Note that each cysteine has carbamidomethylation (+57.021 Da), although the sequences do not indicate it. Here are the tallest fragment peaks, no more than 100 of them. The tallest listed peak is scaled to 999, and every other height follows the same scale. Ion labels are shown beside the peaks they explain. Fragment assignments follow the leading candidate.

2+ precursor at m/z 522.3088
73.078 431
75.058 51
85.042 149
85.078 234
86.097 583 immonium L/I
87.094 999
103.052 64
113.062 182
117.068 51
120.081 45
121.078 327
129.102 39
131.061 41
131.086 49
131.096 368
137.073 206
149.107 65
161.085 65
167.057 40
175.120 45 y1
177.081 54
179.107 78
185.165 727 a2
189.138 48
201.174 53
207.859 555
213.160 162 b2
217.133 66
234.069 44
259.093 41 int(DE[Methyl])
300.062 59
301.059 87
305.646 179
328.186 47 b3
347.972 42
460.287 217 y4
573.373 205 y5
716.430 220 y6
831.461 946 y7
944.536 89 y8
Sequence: VLDE[Methyl]LTLAR (fairly high)
Modified residues: methylation on E4; Precursor error: +0.8 ppm; Cleavages seen: 6 of 8; Observed mass: 1042.603 Da; Order not fixed by the main ion series: T6-A8

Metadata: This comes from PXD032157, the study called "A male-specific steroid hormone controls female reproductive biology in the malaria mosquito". Species: Anopheles gambiae str. PEST. Digestion was done with trypsin. MS instrument: Q Exactive HF | fragmentation: HCD.